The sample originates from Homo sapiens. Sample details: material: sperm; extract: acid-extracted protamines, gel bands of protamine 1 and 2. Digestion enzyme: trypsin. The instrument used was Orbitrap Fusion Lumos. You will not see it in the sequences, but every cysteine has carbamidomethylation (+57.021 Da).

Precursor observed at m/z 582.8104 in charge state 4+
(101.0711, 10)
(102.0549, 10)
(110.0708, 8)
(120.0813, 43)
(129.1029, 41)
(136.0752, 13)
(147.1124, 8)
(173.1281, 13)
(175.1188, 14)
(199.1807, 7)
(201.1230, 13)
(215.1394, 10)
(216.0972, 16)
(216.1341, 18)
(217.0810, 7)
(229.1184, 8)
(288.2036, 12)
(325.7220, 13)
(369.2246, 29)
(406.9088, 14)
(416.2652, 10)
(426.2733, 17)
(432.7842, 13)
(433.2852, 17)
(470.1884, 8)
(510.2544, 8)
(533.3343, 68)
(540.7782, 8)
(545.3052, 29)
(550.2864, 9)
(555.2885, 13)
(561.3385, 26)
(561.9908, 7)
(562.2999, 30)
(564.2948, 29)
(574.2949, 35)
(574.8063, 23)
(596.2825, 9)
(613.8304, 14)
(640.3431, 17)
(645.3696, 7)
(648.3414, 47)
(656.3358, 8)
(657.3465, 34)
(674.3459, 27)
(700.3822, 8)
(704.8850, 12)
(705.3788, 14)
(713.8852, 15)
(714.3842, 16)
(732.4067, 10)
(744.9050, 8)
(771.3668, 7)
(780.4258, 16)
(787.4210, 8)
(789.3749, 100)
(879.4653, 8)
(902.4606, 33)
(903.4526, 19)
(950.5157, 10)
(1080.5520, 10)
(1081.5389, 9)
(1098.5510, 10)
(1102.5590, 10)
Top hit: SKPSQIRDNTVSIIDEEQLR (99%)
Formula: C97H166N30O36 | Calculated monoisotopic mass: 2327.2081 Da | Mass error: +1.9 ppm | Intensity explained: 46% | Bonds covered: 11 of 19 | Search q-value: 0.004 | Source protein: Cylicin-2 (CYLC2, Q14093) | Residues: 49-68 | Precursor neutral mass: 2327.212 Da | Residues whose order the peaks leave open: S1-K2, P3-T10
Fragment annotation:
(101.0711, 10) [Q immonium]
(102.0549, 10) [E immonium]
(110.0708, 8) [unknown]
(120.0813, 43) [unknown]
(129.1029, 41) [unknown]
(136.0752, 13) [unknown]
(147.1124, 8) [unknown]
(173.1281, 13) [int TV-CO]
(175.1188, 14) [y1]
(199.1807, 7) [unknown]
(201.1230, 13) [int TV]
(215.1394, 10) [unknown]
(216.0972, 16) [int SQ]
(216.1341, 18) [b2]
(217.0810, 7) [unknown]
(229.1184, 8) [int ID]
(288.2036, 12) [y2]
(325.7220, 13) [unknown]
(369.2246, 29) [unknown]
(406.9088, 14) [unknown]
(416.2652, 10) [y3]
(426.2733, 17) [unknown]
(432.7842, 13) [unknown]
(433.2852, 17) [unknown]
(470.1884, 8) [unknown]
(510.2544, 8) [unknown]
(533.3343, 68) [unknown]
(540.7782, 8) [unknown]
(545.3052, 29) [y4]
(550.2864, 9) [unknown]
(555.2885, 13) [b10-H2O++]
(561.3385, 26) [unknown]
(561.9908, 7) [unknown]
(562.2999, 30) [unknown]
(564.2948, 29) [b10++]
(574.2949, 35) [unknown]
(574.8063, 23) [unknown]
(596.2825, 9) [unknown]
(613.8304, 14) [b11++]
(640.3431, 17) [unknown]
(645.3696, 7) [unknown]
(648.3414, 47) [b12-H2O++]
(656.3358, 8) [y5-H2O]
(657.3465, 34) [b12++]
(674.3459, 27) [y5]
(700.3822, 8) [unknown]
(704.8850, 12) [b13-H2O++]
(705.3788, 14) [b13-NH3++]
(713.8852, 15) [b13++]
(714.3842, 16) [b13++ M+1]
(732.4067, 10) [unknown]
(744.9050, 8) [unknown]
(771.3668, 7) [y6-H2O]
(780.4258, 16) [unknown]
(787.4210, 8) [unknown]
(789.3749, 100) [y6]
(879.4653, 8) [unknown]
(902.4606, 33) [y7]
(903.4526, 19) [unknown]
(950.5157, 10) [unknown]
(1080.5520, 10) [unknown]
(1081.5389, 9) [unknown]
(1098.5510, 10) [unknown]
(1102.5590, 10) [unknown]